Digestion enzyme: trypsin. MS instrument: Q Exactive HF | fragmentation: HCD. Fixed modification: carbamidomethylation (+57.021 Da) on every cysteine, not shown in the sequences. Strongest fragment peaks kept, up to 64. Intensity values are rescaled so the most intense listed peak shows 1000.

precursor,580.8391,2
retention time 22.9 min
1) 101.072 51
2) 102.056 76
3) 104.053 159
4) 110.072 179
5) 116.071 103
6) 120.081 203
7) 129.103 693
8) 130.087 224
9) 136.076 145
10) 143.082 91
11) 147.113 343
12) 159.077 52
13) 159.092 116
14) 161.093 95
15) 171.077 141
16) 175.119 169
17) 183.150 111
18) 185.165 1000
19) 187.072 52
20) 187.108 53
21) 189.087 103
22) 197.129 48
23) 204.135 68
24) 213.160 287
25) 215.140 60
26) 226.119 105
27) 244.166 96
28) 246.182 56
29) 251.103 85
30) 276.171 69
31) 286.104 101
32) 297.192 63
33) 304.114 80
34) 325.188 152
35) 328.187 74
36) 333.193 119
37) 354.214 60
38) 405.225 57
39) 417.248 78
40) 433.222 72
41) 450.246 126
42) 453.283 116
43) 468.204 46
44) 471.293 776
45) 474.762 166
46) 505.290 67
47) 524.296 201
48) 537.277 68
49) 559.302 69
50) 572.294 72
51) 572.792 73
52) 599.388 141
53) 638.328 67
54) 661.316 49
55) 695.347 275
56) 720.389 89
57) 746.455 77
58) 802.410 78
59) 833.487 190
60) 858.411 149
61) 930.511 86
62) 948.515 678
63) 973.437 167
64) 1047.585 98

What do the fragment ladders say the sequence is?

The precursor has m/z 580.8391 and charge 2+, which gives a neutral mass of 1159.664 Da.

Here is the y series, read from the C-terminus and starting from water plus a proton (19.018):
y1 147.113: +128.095 = K
y2 246.182: +99.069 = V
y ion 471.293: +225.111 = tentatively P + Q, order unknown
y ion 599.388: +128.095 = K
y ion 746.455: +147.067 = F
y ion 833.487: +87.032 = S
y ion 948.515: +115.028 = perhaps D
y ion 1047.585: +99.070 = V
What remains between the final y ion and the whole peptide (MH+)? 113.09 = L/I

b ions: N-terminus first, starting mass one proton (1.007):
b2 213.160: +212.153 = tentatively L/I + V, order unknown
b3 328.187: +115.027 = perhaps D

These steps get as far as LV(115.027 Da)SFK(225.111 Da)VK, leaving the gaps open. Mass does not tell L from I, so L stands for either.

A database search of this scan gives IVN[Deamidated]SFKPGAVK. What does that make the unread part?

The gap of 115.027 is N[Deamidated], calculated 115.027.
The gap of 225.111 is PGA, calculated 225.111.
Total: 1159.660 Da calculated, 1159.664 Da from the precursor.

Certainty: 99%
Peak annotations:
imm. F: 120.081
y1-18: 129.103
y1-17: 130.087
y1: 147.113
a2: 185.165
b2: 213.160
int. PGA: 226.119
y2: 246.182
int. FK: 276.171
int. PGAV: 325.188
b3: 328.187
int. KPGA: 354.214
y8(2+): 417.248
y5: 471.293
y9(2+): 474.762
y10(2+): 524.296
y6: 599.388
y7: 746.455
y8: 833.487
y9-18: 930.511
y9: 948.515
y10: 1047.585